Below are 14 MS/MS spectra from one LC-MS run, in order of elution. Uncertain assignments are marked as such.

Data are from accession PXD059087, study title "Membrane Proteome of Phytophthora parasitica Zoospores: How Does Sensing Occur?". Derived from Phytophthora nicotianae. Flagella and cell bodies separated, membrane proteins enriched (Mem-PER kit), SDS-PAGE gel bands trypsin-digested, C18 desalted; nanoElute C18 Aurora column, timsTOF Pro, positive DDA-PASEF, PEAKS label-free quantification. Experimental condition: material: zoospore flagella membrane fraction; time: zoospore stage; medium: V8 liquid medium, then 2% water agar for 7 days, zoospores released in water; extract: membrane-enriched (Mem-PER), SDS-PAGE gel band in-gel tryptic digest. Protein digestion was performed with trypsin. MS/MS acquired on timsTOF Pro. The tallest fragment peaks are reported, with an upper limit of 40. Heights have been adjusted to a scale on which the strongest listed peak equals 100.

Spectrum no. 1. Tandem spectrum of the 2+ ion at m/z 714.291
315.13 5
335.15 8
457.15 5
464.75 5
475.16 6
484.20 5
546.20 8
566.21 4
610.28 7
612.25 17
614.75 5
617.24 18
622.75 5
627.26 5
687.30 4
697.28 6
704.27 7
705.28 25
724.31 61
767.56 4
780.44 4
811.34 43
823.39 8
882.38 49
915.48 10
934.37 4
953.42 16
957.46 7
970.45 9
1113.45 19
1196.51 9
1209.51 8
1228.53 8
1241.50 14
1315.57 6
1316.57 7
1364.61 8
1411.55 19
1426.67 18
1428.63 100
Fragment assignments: 335.15 y_2 | 627.26 y_4 | 724.31 y_5 | 811.34 y_6 | 882.38 y_7 | 953.42 y_8 | 1113.45 y_9 | 1241.50 y_10 | 315.13 b_3 | 475.16 b_4 | 546.20 b_5 | 617.24 b_6 | 704.27 b_7 | 612.25 y_10-H2O 2+ | 457.15 b_4-H2O | 705.28 p-H2O 2+
Interpretation: DAQC[+57.0215]AASPYEC[+57.0215]R
Probability: 99%
Modifications: carbamidomethylation on C4 and carbamidomethylation on C11
Calculated mass: 1426.5605 Da
Explained intensity: 53%
Organism: Phytophthora nicotianae

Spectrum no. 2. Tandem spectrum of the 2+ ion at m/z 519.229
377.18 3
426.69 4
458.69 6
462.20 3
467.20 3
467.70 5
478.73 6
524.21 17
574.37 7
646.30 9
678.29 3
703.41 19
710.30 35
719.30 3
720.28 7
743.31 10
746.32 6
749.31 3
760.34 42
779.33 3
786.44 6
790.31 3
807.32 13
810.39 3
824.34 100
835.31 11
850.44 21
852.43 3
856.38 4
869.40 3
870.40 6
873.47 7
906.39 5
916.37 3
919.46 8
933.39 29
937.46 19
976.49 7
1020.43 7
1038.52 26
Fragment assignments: 377.18 y_3 | 524.21 y_4 | 710.30 y_5 | 824.34 y_6 | 462.20 y_7 2+ | 646.30 y_5-CH4SO | 760.34 y_6-CH4SO | 807.32 y_6-NH3 | 906.39 y_7-NH3
Interpretation: NVNWM[+15.9949]DSR
Probability: 99%
Modifications: oxidation on M5
Calculated mass: 1036.4396 Da
Explained intensity: 47%
Organism: Phytophthora nicotianae

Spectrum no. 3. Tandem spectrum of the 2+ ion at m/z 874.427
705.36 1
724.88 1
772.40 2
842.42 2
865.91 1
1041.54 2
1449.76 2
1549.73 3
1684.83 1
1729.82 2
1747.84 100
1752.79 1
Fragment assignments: 1549.73 y_13 | 842.42 p-CH4SO 2+ | 865.91 p-NH3 2+
Interpretation: TPQM[+15.9949]NVEENSLNTVR
Probability: 60%

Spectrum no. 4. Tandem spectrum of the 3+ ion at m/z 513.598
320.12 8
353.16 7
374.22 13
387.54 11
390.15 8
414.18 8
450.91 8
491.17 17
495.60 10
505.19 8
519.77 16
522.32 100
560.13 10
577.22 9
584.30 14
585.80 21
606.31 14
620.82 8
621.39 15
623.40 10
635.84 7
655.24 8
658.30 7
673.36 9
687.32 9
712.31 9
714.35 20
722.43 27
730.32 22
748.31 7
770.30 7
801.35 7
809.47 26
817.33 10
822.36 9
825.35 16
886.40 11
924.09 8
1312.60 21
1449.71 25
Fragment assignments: 522.32 y_4 | 621.39 y_5 | 722.43 y_6 | 809.47 y_7 | 519.77 y_9 2+ | 620.82 y_11 2+ | 730.32 b_7 | 712.31 b_7-H2O
Interpretation: INAAMDNSTVPHLR
Probability: 90%
Modifications: none
Calculated mass: 1537.7671 Da
Explained intensity: 39%

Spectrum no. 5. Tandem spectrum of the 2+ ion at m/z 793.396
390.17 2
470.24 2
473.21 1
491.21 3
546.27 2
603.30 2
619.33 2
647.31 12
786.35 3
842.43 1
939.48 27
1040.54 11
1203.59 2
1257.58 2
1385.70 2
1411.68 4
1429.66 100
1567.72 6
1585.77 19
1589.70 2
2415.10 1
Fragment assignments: 842.43 y_8 | 939.48 y_9 | 470.24 y_9 2+ | 1040.54 y_10 | 1203.59 y_11 | 1429.66 y_13 | 647.31 b_6 | 1411.68 y_13-H2O | 1585.77 p | 491.21 internal PEYT
Interpretation: GVPEYTPPEETPAAK
Probability: 90%
Modifications: none
Calculated mass: 1584.7672 Da
Explained intensity: 88%
Organism: Phytophthora nicotianae

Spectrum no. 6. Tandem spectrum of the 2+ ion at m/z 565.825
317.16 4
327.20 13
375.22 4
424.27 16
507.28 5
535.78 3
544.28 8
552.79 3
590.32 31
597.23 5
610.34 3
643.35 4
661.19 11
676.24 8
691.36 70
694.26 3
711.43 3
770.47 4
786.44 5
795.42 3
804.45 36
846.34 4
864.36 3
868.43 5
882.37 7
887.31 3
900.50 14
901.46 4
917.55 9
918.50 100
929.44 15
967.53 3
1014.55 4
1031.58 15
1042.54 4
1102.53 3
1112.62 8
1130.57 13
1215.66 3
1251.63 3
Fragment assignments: 375.22 y_3 | 590.32 y_6 | 691.36 y_7 | 804.45 y_8 | 918.50 y_9 | 1031.58 y_10 | 327.20 b_3 | 786.44 y_8-H2O | 901.46 y_9-NH3 | 1014.55 y_10-NH3 | 507.28 y_10-H2O 2+ | 610.34 b_6-H2O
Interpretation: VLNLTSGAVEK
Probability: 99%
Modifications: none
Calculated mass: 1129.6343 Da
Explained intensity: 62%

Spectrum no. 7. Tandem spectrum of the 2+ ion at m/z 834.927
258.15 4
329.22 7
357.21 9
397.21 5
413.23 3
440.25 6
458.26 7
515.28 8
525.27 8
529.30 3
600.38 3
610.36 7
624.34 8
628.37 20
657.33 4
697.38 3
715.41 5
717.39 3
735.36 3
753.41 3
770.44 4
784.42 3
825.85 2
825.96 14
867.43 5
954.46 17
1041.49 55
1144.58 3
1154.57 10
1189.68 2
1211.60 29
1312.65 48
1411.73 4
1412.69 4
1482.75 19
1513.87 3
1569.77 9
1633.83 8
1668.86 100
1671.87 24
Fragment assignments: 397.21 y_3 | 525.27 y_4 | 624.34 y_5 | 867.43 y_7 | 954.46 y_8 | 1041.49 y_9 | 1154.57 y_10 | 1211.60 y_11 | 1312.65 y_12 | 1411.73 y_13 | 1482.75 y_14 | 1569.77 y_15 | 258.15 b_3 | 357.21 b_4 | 458.26 b_5 | 515.28 b_6 | 628.37 b_7 | 715.41 b_8 | 1144.58 b_12 | 735.36 y_6-H2O | 440.25 b_5-H2O | 610.36 b_7-H2O | 697.38 b_8-H2O | 784.42 b_9-H2O | 600.38 a_7 | 1668.86 p
Interpretation: VSAVTGISSNEVQYSK
Probability: 99%
Modifications: none
Calculated mass: 1667.8366 Da
Explained intensity: 82%

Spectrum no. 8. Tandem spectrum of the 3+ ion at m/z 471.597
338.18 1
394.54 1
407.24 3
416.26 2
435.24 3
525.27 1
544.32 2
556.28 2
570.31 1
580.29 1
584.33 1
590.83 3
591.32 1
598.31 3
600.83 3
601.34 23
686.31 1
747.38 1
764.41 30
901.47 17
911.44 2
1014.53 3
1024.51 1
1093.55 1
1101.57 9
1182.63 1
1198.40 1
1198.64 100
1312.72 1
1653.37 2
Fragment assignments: 416.26 y_3 | 544.32 y_4 | 601.34 y_5 | 764.41 y_6 | 901.47 y_7 | 1101.57 y_9 | 1198.64 y_10 | 435.24 b_8 2+ | 747.38 y_6-NH3 | 591.32 y_10-NH3 2+ | 338.18 internal SLH
Interpretation: TLPSLHYGQQLR
Probability: 99%
Modifications: none
Calculated mass: 1411.7572 Da
Explained intensity: 85%

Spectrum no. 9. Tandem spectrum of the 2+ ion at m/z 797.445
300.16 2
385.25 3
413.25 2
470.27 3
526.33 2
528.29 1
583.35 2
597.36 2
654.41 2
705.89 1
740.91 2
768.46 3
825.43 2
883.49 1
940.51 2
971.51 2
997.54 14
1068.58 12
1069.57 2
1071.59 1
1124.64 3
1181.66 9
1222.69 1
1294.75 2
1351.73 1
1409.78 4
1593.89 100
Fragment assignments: 470.27 y_4 | 583.35 y_5 | 768.46 y_7 | 883.49 y_8 | 940.51 y_9 | 997.54 y_10 | 1068.58 y_11 | 1181.66 y_12 | 1294.75 y_13 | 1409.78 y_14 | 740.91 y_15 2+ | 300.16 b_3 | 413.25 b_4 | 526.33 b_5 | 597.36 b_6 | 1124.64 b_12 | 385.25 a_4 | 1593.89 p
Interpretation: LADILAGGDGKLPEPK
Probability: 99%
Modifications: none
Calculated mass: 1592.8774 Da
Explained intensity: 93%
Organism: Phytophthora nicotianae

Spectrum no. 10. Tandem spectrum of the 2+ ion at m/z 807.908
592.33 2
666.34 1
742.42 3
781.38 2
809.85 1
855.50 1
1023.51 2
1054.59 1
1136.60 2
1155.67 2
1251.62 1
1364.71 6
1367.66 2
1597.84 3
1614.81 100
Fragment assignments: 666.34 y_6 | 781.38 y_7 | 1023.51 y_9 | 1136.60 y_10 | 1251.62 y_11 | 1364.71 y_12 | 1367.66 b_12 | 1614.81 p
Interpretation: SYLDINKDGVFDTK
Probability: 90%
Modifications: none
Calculated mass: 1613.7937 Da
Explained intensity: 90%

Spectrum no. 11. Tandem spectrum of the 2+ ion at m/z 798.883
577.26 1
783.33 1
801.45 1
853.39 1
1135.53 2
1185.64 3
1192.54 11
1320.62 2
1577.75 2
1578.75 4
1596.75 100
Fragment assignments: 1192.54 y_10 | 1320.62 y_11 | 1135.53 b_9 | 1596.75 p
Interpretation: [+42.0106]-SFKPELFEDEEGK
Probability: 90%
Modifications: acetylation on the N-terminus
Calculated mass: 1595.7355 Da
Explained intensity: 89%

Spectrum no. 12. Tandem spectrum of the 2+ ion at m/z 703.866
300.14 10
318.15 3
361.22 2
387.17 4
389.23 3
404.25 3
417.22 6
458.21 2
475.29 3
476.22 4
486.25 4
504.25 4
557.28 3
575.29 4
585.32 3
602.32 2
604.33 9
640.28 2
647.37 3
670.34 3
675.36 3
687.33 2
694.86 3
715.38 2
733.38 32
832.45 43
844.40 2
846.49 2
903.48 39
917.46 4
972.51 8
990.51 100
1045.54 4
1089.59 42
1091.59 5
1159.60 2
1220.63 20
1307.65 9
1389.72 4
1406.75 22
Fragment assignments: 404.25 y_4 | 475.29 y_5 | 604.33 y_6 | 733.38 y_7 | 832.45 y_8 | 903.48 y_9 | 990.51 y_10 | 1089.59 y_11 | 1220.63 y_12 | 1307.65 y_13 | 318.15 b_3 | 417.22 b_4 | 504.25 b_5 | 575.29 b_6 | 972.51 y_10-H2O | 300.14 b_3-H2O | 486.25 b_5-H2O | 557.28 b_6-H2O | 694.86 p-H2O 2+
Interpretation: VSMVSAVEEATGVK
Probability: 99%
Modifications: none
Calculated mass: 1405.7123 Da
Explained intensity: 82%

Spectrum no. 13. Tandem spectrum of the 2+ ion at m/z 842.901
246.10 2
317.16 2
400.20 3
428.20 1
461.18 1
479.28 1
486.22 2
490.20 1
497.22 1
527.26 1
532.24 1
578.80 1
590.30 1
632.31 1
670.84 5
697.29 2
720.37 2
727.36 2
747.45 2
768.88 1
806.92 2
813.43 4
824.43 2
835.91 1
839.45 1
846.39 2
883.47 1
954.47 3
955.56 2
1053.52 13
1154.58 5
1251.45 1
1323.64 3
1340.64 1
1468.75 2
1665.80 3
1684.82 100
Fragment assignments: 839.45 y_7 | 954.47 y_8 | 1053.52 y_9 | 527.26 y_9 2+ | 1154.58 y_10 | 1340.64 y_11 | 670.84 y_11 2+ | 720.37 y_12 2+ | 846.39 b_7 | 1323.64 y_11-NH3 | 768.88 y_13-NH3 2+ | 317.16 a_3 | 1684.82 p | 400.20 internal NVW
Interpretation: MNVWTVDLHDADLR
Probability: 90%
Modifications: none
Calculated mass: 1683.8039 Da
Explained intensity: 80%
Organism: Phytophthora nicotianae

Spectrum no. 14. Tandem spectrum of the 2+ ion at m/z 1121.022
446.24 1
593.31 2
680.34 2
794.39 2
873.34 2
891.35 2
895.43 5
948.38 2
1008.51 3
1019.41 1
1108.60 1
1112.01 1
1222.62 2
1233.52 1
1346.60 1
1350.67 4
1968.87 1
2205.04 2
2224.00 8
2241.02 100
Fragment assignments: 446.24 y_4 | 593.31 y_5 | 680.34 y_6 | 794.39 y_7 | 895.43 y_8 | 1008.51 y_9 | 1222.62 y_11 | 1350.67 y_13 | 891.35 b_9 | 948.38 b_10 | 1019.41 b_11 | 1233.52 b_13 | 1346.60 b_14 | 873.34 b_9-H2O | 1112.01 p-H2O 2+ | 2241.02 p
Interpretation: DGTAADC[+57.0215]SLGADVITNSFGVDR
Probability: 90%
Modifications: carbamidomethylation on C7
Calculated mass: 2240.0015 Da
Explained intensity: 92%